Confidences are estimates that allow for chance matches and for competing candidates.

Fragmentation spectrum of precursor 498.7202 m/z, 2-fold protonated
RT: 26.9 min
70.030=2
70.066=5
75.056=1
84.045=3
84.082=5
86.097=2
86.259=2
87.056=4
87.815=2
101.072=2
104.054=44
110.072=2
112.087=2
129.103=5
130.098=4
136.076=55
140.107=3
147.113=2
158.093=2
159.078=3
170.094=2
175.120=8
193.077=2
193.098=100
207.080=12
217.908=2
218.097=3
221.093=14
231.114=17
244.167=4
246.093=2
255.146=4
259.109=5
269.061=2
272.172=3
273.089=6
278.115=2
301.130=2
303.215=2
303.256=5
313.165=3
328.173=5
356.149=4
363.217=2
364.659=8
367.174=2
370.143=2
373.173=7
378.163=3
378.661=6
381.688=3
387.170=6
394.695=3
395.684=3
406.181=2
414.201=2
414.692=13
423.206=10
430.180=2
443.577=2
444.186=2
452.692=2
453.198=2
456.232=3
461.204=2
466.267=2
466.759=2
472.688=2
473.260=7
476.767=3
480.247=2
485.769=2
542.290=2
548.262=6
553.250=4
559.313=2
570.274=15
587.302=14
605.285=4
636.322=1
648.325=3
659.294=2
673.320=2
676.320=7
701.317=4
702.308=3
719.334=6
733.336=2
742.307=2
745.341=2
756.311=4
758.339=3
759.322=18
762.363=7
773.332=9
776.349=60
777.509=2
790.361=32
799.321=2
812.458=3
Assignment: GYGNRQNMG 99%
Mods: none
Calculated mass: 995.4243 Da
Bond coverage: 7 of 8
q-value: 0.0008
Order taken from the database: G1-Y2
Ions assigned:
m/z 207.08: y2
m/z 605.29: y5
m/z 719.33: y6
m/z 776.35: y7
m/z 221.09: b2
m/z 278.12: b3
m/z 548.26: b5
m/z 676.32: b6
m/z 790.36: b7
m/z 395.68: b7^2
m/z 461.20: b8^2
m/z 702.31: y6-NH3
m/z 759.32: y7-NH3
m/z 659.29: b6-NH3
m/z 773.33: b7-NH3
m/z 387.17: b7-NH3^2
m/z 452.69: b8-NH3^2
m/z 193.10: a2
m/z 648.33: a6
m/z 762.36: a7
m/z 218.10: int(NM-CO)
m/z 246.09: int(NM)
m/z 328.17: int(GNR)
m/z 456.23: int(GNRQ)
m/z 84.05: immonium Q-NH3
m/z 87.06: immonium N
m/z 101.07: immonium Q
m/z 104.05: immonium M
m/z 112.09: immonium R-NH3
m/z 136.08: immonium Y
m/z 453.20: b8-NH3^2+i

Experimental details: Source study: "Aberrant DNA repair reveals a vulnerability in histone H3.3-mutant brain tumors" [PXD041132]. Origin (species): Homo sapiens. Experimental condition: strain: U2OS; material: cells (histone gel bands from total extract). Proteolysis was carried out with trypsin. MS2 spectra: HCD, acquired on Q Exactive HF.